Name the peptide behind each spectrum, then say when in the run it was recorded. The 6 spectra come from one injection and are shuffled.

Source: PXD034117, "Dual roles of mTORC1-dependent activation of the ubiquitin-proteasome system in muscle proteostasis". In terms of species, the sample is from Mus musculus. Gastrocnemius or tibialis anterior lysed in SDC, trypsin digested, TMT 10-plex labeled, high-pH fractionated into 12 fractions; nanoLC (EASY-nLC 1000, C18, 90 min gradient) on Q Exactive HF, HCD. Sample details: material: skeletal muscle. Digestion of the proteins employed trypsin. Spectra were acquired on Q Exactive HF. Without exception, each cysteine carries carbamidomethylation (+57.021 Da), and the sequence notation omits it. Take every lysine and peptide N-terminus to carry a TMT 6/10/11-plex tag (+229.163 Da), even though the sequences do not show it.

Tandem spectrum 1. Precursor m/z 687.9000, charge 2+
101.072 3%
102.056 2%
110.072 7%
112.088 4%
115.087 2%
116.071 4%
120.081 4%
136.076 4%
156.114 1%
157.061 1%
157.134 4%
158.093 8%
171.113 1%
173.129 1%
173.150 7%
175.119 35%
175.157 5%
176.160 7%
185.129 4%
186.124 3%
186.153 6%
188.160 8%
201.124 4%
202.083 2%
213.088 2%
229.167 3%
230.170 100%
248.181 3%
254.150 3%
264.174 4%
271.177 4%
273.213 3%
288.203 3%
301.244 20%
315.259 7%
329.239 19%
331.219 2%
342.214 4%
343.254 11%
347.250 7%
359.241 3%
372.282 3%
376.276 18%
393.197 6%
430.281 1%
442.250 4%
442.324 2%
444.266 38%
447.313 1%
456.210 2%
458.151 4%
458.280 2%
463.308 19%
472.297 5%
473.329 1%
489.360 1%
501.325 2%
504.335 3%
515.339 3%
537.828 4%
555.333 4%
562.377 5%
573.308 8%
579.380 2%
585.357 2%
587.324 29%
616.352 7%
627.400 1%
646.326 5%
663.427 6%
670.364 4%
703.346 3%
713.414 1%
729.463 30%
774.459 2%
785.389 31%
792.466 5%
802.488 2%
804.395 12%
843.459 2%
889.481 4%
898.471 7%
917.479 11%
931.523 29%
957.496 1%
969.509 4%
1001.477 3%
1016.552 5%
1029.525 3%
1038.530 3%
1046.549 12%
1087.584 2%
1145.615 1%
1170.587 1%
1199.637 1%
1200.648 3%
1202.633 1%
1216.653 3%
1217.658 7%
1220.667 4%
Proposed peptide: VN[+0.9840]SDGTLVALR (good)
Fragment annotation: 230.17 is cleaved tag | 444.27 is b2 | 175.12 is y1 | 729.46 is y7 | 931.52 is y9 | 301.24 is a1 | 329.24 is b1 | 1046.55 is y10 | 804.40 is b6 | 917.48 is b7 | 158.09 is y1-NH3 | 646.33 is b4 | 1016.55 is b8 | 112.09 is R-NH3 immonium | 271.18 is y2-NH3 | 889.48 is a7 | 342.21 is y3-NH3 | 1029.53 is y10-NH3 | 703.35 is b5 | 288.20 is y2 | 359.24 is y3 | 1087.58 is b9
Retention time: 53.0 min

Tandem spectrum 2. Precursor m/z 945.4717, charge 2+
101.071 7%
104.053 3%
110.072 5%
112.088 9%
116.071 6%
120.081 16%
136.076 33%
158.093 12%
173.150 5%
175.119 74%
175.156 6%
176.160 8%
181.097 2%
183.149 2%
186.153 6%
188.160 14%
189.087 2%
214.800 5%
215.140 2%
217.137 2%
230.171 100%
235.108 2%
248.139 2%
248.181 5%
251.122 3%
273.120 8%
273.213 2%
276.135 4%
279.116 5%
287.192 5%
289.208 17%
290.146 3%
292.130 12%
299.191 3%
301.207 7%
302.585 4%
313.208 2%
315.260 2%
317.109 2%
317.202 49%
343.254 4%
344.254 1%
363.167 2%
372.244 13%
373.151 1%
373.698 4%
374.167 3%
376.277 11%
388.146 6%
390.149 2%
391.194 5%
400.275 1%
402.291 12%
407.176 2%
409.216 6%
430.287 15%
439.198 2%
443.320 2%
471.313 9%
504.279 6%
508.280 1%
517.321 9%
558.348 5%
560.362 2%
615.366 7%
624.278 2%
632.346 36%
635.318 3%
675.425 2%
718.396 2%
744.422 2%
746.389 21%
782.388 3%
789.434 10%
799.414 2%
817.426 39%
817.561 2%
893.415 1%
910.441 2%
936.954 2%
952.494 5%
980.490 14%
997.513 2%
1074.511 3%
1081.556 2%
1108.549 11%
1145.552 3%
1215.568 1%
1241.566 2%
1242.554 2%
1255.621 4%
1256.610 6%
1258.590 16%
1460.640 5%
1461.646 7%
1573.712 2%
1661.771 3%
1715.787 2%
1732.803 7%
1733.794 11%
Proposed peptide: SISDNAYQFMLTDR (firm)
Fragment annotation: 230.17 is cleaved tag | 175.12 is y1 | 317.20 is b1 | 817.43 is b6 | 632.35 is b4 | 136.08 is Y immonium | 746.39 is b5 | 289.21 is a1 | 120.08 is F immonium | 1258.59 is y10 | 430.29 is b2 | 980.49 is b7 | 402.29 is a2 | 158.09 is y1-NH3 | 292.13 is int. YQ | 1108.55 is b8 | 789.43 is a6 | 112.09 is R-NH3 immonium | 517.32 is b3 | 273.12 is y2-NH3 | 1461.65 is y12 isotope | 101.07 is Q immonium | 388.15 is int. SDNA | 504.28 is y4 | 391.19 is y3 | 279.12 is int. FM | 952.49 is a7 | 1460.64 is y12 | 276.14 is int. QF | 1255.62 is b9 | 374.17 is y3-NH3 | 290.15 is y2 | 104.05 is M immonium | 635.32 is y5 | 251.12 is int. FM-CO | 782.39 is y6 | 910.44 is y7 | 215.14 is int. LT | 363.17 is int. AYQ | 407.18 is int. QFM | 718.40 is a5 | 936.95 is precursor-NH3++ | 248.14 is int. QF-CO | 439.20 is int. YQF | 235.11 is int. AY | 317.11 is int. SDN | 1241.57 is y10-NH3 | 799.41 is b6-H2O | 893.42 is y7-NH3
Retention time: 65.8 min

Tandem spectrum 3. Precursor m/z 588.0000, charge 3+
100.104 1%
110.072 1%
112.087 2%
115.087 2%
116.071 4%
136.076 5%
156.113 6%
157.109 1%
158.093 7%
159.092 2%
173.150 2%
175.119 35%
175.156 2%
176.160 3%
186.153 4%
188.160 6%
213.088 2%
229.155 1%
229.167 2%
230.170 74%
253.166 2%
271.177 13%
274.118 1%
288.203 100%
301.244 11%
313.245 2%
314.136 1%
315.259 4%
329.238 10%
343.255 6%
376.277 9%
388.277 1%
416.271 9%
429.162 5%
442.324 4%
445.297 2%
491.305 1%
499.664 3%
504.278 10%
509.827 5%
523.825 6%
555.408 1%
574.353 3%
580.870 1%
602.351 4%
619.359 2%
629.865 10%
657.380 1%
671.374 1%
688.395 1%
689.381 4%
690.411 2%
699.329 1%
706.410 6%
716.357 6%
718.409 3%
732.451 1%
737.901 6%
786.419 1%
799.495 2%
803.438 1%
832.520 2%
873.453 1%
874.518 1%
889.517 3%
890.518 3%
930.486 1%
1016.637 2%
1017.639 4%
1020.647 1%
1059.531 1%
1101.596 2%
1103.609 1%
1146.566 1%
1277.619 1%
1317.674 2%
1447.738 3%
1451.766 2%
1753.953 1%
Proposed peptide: VSWSKPDTDLR (good)
Fragment annotation: 288.20 is y2 | 230.17 is cleaved tag | 175.12 is y1 | 271.18 is y2-NH3 | 301.24 is a1 | 629.87 is b7++ | 504.28 is y4 | 329.24 is b1 | 416.27 is b2 | 158.09 is y1-NH3 | 737.90 is b9++ | 716.36 is y6 | 523.83 is b5++ | 429.16 is int. PDTD | 602.35 is b3 | 689.38 is b4 | 718.41 is int. SWSK | 574.35 is a3 | 159.09 is W immonium | 445.30 is int. SK | 213.09 is int. PD | 112.09 is R-NH3 immonium | 699.33 is y6-NH3 | 671.37 is b4-H2O | 314.14 is int. PDT | 657.38 is int. SKPD | 274.12 is int. SW | 157.11 is y1-H2O | 388.28 is a2
Retention time: 44.5 min

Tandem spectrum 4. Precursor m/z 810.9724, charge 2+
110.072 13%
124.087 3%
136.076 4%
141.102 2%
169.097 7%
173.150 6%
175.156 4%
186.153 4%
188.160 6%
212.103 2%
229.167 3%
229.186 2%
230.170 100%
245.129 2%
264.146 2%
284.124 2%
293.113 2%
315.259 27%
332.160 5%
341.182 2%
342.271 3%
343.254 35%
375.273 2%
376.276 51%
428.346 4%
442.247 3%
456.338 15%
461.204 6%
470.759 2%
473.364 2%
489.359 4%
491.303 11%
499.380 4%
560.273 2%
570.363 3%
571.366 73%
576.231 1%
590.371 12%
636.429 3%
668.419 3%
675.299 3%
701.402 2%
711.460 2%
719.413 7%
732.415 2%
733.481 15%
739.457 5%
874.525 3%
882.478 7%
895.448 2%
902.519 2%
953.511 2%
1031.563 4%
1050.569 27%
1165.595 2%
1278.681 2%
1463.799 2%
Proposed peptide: ILDPAYQ[+0.9840]VDK (firm)
Fragment annotation: 230.17 is cleaved tag | 571.37 is b3 | 376.28 is y1 | 343.25 is b1 | 315.26 is a1 | 1050.57 is y7 | 456.34 is b2 | 590.37 is y3 | 491.30 is y2 | 882.48 is y5 | 719.41 is y4 | 169.10 is int. PA | 461.20 is int. PAYQ[+0.9840] | 739.46 is b5 | 332.16 is int. PAY | 1031.56 is b7 | 136.08 is Y immonium | 428.35 is a2 | 874.53 is a6 | 668.42 is b4 | 675.30 is int. PAYQ[+0.9840]VD | 284.12 is int. DPA | 953.51 is y6 | 902.52 is b6 | 1165.60 is y8 | 141.10 is int. PA-CO | 293.11 is int. YQ[+0.9840] | 1278.68 is y9 | 560.27 is int. PAYQ[+0.9840]V | 711.46 is a5 | 701.40 is y4-H2O
Retention time: 65.2 min

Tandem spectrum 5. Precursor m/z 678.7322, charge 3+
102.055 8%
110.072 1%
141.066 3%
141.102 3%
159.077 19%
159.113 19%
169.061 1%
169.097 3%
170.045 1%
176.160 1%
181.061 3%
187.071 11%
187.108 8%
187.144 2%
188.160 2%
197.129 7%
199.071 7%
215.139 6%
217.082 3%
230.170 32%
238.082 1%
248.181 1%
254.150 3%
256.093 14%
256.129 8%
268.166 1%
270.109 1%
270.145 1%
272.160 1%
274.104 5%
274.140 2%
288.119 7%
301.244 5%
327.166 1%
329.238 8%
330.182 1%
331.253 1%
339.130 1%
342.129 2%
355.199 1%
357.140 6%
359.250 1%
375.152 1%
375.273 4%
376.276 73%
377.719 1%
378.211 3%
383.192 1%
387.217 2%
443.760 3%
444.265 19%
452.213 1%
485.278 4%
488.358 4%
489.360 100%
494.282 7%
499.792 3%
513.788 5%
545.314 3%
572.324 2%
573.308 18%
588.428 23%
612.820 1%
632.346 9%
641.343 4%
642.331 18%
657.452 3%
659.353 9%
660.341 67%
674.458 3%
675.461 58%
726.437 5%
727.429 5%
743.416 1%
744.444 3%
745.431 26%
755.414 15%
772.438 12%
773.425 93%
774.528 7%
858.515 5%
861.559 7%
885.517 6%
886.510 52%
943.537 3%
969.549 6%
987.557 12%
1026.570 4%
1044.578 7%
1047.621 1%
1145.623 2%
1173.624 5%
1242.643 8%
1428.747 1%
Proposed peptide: VDQ[+0.9840]SILTGESVSVIK (firm)
Fragment annotation: 489.36 is y2 | 773.43 is b5 | 376.28 is y1 | 660.34 is b4 | 675.46 is y4 | 886.51 is b6 | 230.17 is cleaved tag | 745.43 is a5 | 588.43 is y3 | 444.27 is b2 | 159.11 is int. SV-CO | 159.08 is int. TG | 642.33 is b4-H2O | 573.31 is b3 | 755.41 is b5-H2O | 256.09 is int. GES-H2O | 987.56 is b7 | 187.07 is int. GE | 632.35 is a4 | 1242.64 is b10-H2O | 102.06 is E immonium | 329.24 is b1 | 187.11 is int. SV | 256.13 is int. SVS-H2O | 288.12 is int. TGE | 199.07 is int. Q[+0.9840]S-H2O | 1044.58 is b8 | 774.53 is y5 | 197.13 is int. LT-H2O | 861.56 is y6 | 969.55 is b7-H2O | 215.14 is int. LT | 858.52 is a6 | 1173.62 is b9 | 274.10 is int. GES | 301.24 is a1 | 1026.57 is b8-H2O | 254.15 is int. LTG-H2O | 141.07 is int. TG-H2O | 217.08 is int. Q[+0.9840]S | 169.10 is int. SV-H2O | 657.45 is y4-H2O | 545.31 is a3 | 274.14 is int. SVS | 187.14 is int. LT-CO | 1145.62 is a9 | 270.11 is int. TGE-H2O | 272.16 is int. LTG | 1428.75 is b12-H2O | 359.25 is y1-NH3 | 375.15 is int. TGES | 169.06 is int. GE-H2O | 1047.62 is y8
Retention time: 74.4 min

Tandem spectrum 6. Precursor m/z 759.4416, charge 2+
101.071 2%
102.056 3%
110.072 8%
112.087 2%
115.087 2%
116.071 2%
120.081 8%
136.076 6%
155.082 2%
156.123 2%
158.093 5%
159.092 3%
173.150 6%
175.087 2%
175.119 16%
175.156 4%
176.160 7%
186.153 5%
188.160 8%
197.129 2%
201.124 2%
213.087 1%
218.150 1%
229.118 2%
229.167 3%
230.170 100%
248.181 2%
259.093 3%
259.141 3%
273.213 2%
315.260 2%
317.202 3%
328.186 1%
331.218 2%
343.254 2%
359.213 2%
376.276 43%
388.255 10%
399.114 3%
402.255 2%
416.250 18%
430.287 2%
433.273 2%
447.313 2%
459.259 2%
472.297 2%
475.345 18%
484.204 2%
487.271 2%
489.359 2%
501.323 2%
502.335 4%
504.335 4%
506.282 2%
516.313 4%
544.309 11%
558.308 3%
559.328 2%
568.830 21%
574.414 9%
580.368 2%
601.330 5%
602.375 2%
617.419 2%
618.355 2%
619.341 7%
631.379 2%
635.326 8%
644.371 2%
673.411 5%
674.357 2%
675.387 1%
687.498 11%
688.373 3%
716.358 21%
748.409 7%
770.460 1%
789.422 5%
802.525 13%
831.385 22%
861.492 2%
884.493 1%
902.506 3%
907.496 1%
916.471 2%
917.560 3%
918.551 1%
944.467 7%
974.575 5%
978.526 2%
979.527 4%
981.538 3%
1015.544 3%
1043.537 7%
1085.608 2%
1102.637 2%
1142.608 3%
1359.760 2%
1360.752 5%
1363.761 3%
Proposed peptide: WQGN[+0.9840]DIVVK (firm)
Fragment annotation: 230.17 is cleaved tag | 376.28 is y1 | 831.39 is b5 | 716.36 is b4 | 475.35 is y2 | 416.25 is b1 | 802.53 is y5 | 544.31 is b2 | 687.50 is y4 | 388.26 is a1 | 574.41 is y3 | 944.47 is b6 | 1043.54 is b7 | 974.58 is y7 | 601.33 is b3 | 516.31 is a2 | 1015.54 is a7 | 917.56 is y6 | 1142.61 is b8 | 159.09 is W immonium | 101.07 is Q immonium | 1085.61 is y8-NH3 | 916.47 is a6 | 1102.64 is y8 | 328.19 is int. DIV
Retention time: 58.3 min